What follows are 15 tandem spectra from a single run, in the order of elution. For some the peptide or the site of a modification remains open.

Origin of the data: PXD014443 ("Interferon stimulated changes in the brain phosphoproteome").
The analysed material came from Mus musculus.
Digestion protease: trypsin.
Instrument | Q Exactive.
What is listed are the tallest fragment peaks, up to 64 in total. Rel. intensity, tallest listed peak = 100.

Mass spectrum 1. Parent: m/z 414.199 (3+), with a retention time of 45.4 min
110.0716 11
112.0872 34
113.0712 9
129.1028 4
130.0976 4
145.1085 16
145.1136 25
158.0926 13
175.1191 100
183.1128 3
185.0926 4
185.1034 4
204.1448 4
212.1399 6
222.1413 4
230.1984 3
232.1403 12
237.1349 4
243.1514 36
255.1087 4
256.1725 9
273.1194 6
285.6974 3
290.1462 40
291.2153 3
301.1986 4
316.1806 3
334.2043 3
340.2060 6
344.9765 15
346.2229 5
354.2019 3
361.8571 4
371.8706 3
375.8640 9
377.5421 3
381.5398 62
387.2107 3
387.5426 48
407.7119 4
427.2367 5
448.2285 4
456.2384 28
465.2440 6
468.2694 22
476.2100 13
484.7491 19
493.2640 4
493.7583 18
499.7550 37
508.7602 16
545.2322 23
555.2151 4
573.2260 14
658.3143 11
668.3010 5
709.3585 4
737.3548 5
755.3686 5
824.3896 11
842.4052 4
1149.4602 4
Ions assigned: 175.12 y1 +R, 290.15 y2 +D, 476.21 y4 +GE, 232.14 b1 +[iTRAQ4plex]-S, 243.15 b3^2 +PR, 158.09 y1-NH3, 273.12 y2-NH3, 545.23 y5-H3PO4, 658.31 y6-H3PO4, 407.71 y7-H3PO4^2, 456.24 y8-H3PO4^2, 468.27 b3-NH3, 334.20 b5-H3PO4^2, 427.24 b7-H3PO4^2, 484.75 b8-H3PO4^2, 204.14 a1, 301.20 a2, 381.54 precursor-H3PO4^3, 112.09 imm. R-NH3, 145.11 intact tag
Peptide call: [iTRAQ4plex]-SPRIS[Phospho]GEDR
ID confidence: 99%
Modified residues: an iTRAQ 4-plex tag on the N-terminus and phosphorylation on S5; Elemental formula: C44[13C]3H82N16[15N]O20P; Stretches of unproven order: P2-R3, I4-S5, G6-E7

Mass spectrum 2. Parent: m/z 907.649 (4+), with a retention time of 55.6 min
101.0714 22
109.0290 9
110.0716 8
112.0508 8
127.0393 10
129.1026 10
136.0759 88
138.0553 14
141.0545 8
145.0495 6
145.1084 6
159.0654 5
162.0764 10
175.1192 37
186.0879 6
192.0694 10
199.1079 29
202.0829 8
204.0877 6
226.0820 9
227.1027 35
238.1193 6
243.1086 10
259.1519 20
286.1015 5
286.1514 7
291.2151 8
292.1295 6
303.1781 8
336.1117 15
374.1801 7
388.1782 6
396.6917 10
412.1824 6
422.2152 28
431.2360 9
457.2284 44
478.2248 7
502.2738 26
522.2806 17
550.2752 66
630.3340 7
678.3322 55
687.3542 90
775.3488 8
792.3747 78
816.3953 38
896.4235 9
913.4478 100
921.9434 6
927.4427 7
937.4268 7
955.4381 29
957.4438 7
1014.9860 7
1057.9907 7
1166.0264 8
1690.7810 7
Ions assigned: none made
Peptide call: no confident match

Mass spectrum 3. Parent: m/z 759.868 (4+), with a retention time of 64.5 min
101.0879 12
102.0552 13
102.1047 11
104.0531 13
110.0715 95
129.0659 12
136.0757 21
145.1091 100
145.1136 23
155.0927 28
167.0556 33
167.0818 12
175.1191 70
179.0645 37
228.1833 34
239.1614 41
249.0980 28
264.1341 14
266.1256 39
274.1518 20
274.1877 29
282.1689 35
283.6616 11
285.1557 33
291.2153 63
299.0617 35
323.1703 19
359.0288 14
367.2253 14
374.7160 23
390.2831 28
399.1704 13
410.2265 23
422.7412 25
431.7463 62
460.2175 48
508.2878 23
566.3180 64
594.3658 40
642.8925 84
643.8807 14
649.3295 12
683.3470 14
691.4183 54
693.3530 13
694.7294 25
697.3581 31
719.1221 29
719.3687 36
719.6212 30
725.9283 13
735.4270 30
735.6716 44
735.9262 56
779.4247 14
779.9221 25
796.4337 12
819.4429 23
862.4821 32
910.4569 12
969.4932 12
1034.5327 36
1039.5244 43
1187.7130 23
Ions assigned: none made
Peptide call: no peptide assigned

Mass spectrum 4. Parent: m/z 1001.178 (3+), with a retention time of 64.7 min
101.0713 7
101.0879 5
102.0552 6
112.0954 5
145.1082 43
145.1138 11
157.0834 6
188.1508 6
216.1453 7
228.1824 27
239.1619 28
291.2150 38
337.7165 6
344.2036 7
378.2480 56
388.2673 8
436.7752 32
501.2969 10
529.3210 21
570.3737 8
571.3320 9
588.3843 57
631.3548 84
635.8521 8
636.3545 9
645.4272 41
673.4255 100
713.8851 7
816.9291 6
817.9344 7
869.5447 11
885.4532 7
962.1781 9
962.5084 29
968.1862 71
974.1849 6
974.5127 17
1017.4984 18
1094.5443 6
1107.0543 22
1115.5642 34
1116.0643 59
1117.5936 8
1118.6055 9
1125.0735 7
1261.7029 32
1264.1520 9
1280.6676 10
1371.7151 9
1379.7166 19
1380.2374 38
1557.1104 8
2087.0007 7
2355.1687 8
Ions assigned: none made
Peptide call: none found

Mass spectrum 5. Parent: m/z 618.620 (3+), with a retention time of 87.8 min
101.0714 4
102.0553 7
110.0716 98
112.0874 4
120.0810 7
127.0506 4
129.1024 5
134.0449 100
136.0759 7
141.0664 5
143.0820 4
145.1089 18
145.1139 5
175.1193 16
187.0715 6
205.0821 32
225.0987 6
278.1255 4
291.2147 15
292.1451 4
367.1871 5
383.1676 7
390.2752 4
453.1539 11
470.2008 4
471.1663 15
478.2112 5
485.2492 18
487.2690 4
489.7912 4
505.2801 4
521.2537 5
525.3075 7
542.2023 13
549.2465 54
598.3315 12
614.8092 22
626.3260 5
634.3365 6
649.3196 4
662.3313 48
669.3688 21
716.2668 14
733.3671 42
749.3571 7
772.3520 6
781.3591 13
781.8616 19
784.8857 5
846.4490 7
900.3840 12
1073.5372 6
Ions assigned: none made
Peptide call: no peptide assigned

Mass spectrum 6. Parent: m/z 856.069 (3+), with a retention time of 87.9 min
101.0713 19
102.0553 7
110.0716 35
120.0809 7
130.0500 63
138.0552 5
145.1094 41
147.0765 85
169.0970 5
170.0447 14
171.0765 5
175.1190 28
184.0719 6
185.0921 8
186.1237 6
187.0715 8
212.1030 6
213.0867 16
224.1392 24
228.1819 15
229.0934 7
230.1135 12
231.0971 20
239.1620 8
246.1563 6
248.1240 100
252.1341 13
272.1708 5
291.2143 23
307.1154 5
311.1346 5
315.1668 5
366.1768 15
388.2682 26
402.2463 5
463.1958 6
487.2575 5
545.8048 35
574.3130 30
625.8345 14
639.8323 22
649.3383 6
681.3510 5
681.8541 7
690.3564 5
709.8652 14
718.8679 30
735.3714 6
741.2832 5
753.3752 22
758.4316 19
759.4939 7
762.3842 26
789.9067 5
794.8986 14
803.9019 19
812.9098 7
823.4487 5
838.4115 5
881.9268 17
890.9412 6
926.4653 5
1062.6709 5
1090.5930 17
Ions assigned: none made
Peptide call: no reliable match

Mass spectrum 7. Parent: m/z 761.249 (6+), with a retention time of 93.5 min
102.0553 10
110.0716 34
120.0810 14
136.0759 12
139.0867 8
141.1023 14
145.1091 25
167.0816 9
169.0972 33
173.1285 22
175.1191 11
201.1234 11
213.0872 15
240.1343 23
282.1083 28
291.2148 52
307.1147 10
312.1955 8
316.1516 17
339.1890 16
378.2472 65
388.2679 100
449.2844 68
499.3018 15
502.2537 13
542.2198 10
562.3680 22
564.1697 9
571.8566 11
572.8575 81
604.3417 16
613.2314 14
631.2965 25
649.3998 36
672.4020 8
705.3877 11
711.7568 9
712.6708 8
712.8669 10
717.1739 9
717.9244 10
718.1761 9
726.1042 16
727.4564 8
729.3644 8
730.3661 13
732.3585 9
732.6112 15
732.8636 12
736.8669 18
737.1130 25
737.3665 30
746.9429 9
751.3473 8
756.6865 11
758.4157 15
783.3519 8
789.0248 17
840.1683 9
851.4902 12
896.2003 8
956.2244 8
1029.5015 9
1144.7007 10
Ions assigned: none made
Peptide call: no confident match

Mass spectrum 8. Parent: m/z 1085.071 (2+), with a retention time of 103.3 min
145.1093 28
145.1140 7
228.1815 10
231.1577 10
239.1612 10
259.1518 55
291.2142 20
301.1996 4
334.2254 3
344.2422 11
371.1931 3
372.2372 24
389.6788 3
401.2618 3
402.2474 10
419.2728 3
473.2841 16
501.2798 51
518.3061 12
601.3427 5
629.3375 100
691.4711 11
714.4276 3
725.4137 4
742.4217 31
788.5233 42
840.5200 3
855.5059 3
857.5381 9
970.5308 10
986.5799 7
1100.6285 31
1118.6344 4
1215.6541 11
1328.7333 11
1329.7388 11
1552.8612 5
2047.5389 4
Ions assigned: 291.21 y1 +K[iTRAQ4plex], 419.27 y2 +Q, 259.15 b1 +[iTRAQ4plex]-N, 372.24 b2 +I, 501.28 b3 +E, 401.26 y2-H2O, 402.25 y2-NH3, 231.16 a1, 344.24 a2, 473.28 a3, 145.11 intact tag
Peptide call: [iTRAQ4plex]-NIEPS[Phospho]LY[Phospho]PK[iTRAQ4plex]LFQK[iTRAQ4plex]
ID confidence: 35%

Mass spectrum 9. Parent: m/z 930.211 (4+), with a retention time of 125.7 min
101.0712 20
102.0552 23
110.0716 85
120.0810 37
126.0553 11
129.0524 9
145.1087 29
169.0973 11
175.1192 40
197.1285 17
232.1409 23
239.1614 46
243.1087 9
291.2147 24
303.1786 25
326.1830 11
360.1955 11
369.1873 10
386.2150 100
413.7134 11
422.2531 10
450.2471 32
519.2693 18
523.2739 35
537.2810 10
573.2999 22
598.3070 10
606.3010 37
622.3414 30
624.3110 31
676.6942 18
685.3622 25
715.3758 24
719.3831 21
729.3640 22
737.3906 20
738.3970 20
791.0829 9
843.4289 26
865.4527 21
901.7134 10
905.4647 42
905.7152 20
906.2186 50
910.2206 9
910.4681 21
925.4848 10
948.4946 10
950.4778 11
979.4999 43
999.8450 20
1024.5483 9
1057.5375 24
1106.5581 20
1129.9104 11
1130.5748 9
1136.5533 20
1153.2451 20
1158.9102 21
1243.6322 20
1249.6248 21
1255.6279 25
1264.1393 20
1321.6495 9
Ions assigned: none made
Peptide call: unassigned

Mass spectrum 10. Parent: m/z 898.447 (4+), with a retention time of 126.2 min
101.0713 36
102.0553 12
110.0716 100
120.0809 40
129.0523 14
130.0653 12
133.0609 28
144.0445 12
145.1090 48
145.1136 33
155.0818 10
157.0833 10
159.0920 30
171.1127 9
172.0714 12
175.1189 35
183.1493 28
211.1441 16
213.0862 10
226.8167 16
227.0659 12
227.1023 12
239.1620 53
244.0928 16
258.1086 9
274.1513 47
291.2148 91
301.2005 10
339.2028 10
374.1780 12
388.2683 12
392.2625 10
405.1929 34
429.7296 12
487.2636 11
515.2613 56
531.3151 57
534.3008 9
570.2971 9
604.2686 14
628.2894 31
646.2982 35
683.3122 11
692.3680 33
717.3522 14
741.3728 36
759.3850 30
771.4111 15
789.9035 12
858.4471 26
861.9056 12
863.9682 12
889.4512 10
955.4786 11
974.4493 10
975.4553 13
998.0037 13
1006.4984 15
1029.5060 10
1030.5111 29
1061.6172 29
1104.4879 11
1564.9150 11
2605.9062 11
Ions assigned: none made
Peptide call: unknown

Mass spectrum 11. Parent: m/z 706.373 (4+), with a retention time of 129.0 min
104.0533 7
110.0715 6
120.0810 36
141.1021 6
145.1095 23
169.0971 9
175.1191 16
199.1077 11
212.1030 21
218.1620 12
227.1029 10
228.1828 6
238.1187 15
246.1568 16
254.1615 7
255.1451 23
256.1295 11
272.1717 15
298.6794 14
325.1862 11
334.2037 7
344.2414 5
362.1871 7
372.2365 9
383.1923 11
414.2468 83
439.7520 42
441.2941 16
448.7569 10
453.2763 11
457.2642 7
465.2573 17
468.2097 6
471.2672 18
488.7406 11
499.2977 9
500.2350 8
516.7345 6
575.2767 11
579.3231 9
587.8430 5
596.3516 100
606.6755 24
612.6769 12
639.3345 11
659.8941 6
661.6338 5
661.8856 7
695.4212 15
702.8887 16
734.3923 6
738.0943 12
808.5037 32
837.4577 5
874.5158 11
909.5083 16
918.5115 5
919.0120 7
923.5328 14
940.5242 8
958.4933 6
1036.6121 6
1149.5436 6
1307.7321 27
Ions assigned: 175.12 y1 +R, 272.17 y2 +P, 246.16 b1 +[iTRAQ4plex]-T, 254.16 y2-H2O, 255.15 y2-NH3, 958.49 y18-NH3^2, 218.16 a1, 110.07 imm. H, 145.11 intact tag
Peptide call: [iTRAQ4plex]-THS[Phospho]LRAATATAARPRC[Carbamidomethyl]SPPPARPR
ID confidence: 25%
Lower-ranked matches: [iTRAQ4plex]-THSLRAATATAARPRC[Carbamidomethyl]S[Phospho]PPPARPR, probability 20%; [iTRAQ4plex]-THSLRAAT[Phospho]ATAARPRC[Carbamidomethyl]SPPPARPR, probability 5%
Positional isomers that this scan does not fully resolve.

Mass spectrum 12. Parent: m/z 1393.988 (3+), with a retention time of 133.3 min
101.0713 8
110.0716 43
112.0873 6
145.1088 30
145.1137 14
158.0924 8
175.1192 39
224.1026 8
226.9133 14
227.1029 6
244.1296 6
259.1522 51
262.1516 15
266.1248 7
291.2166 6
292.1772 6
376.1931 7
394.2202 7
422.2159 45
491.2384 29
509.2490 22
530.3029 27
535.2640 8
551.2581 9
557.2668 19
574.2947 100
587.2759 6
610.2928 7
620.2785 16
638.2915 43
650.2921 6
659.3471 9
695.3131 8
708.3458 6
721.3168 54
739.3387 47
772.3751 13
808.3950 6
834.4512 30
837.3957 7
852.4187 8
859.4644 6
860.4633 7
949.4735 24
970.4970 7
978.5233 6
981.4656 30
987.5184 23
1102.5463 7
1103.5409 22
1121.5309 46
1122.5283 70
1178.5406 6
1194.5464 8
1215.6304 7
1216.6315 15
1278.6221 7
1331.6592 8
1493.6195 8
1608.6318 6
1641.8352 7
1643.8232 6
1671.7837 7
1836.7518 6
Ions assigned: none made
Peptide call: unknown

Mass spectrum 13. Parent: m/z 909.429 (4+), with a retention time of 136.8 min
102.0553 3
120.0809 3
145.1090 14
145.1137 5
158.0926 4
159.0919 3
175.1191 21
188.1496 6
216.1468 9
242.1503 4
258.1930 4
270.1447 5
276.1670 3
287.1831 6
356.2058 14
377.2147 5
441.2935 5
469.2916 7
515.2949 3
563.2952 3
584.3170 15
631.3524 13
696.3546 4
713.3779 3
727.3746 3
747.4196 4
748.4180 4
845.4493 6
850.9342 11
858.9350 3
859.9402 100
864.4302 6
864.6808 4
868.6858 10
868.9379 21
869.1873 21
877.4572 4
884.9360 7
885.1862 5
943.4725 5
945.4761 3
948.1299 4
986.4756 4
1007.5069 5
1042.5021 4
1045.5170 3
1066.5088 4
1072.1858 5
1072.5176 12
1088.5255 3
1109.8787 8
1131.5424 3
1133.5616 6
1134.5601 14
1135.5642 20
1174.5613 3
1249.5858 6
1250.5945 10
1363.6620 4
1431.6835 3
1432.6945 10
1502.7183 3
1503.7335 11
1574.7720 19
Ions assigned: none made
Peptide call: no peptide assigned

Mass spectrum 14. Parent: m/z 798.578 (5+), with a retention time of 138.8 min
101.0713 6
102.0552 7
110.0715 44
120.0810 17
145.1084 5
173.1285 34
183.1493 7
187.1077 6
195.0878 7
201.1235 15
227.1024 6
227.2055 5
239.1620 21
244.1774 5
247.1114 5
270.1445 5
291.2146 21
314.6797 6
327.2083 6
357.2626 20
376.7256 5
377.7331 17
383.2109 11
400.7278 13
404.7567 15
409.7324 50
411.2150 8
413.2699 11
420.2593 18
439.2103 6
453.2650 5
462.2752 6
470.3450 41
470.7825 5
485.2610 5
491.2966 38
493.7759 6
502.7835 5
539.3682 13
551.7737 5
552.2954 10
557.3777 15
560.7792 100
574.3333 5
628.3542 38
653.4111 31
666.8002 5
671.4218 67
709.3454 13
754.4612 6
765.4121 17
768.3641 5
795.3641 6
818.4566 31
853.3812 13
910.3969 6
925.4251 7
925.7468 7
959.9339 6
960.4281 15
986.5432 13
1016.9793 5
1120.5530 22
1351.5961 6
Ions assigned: none made
Peptide call: not identified

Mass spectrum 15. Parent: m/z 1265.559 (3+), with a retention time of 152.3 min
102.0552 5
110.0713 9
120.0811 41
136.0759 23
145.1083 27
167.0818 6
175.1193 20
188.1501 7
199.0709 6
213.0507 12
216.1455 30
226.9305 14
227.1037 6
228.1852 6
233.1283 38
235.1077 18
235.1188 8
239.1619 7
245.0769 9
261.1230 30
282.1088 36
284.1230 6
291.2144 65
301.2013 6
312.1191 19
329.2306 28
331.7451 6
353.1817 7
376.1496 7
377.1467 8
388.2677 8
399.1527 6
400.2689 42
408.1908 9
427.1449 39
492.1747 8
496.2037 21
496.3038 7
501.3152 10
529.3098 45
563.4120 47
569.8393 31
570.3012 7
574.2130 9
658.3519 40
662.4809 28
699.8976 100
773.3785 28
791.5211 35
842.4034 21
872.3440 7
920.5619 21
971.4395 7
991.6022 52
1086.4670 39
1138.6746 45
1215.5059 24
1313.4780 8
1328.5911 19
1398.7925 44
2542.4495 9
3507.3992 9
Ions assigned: none made
Peptide call: unidentified